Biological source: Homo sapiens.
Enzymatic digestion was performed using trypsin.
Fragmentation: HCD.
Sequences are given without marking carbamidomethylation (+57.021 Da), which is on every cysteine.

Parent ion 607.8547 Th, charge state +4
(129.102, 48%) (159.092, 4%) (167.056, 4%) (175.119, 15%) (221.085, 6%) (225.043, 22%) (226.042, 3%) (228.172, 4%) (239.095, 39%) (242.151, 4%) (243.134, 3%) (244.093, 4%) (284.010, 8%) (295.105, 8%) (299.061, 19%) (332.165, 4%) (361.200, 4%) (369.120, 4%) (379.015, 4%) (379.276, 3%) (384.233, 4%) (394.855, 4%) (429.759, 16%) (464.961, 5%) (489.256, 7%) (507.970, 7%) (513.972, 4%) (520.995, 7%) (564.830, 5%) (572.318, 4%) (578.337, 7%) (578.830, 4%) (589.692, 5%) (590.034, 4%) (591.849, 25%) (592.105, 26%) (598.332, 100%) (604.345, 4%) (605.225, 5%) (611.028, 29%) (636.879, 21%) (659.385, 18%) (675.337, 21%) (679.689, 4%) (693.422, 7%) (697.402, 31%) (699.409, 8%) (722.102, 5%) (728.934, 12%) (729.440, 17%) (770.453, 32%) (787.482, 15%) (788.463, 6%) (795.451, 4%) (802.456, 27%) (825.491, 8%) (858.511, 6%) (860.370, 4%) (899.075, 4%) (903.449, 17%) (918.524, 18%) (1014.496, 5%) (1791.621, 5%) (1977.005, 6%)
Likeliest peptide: RVQVDVKM[Oxidation]AILQIMKELNKR
Reliability: 99%
Runners-up: none in contention
Mods: oxidation on M8
Calculated mass: 2427.3818 Da
Cleavages seen: 12 of 19
Measured neutral mass: 2427.390 Da
Stretches of unproven order: R1-Q3, V4-D5, L11-Q12, E16-K19
Labelled peaks: 598.332 b5 | 770.453 y6-NH3 | 697.402 b6 | 611.028 y15+++ | 802.456 y13++ | 636.879 y10++ | 918.524 y7 | 659.385 y5 | 729.440 y12++ isotope | 787.482 y6 | 175.119 y1 | 728.934 y12++ | 825.491 b7 | 699.409 b12++ | 693.422 y11++ | 384.233 b3 | 578.830 b10++ | 332.165 int(M[Oxidation]AI) | 242.151 int(LQ) | 228.172 int(VK) | 243.134 int(EL)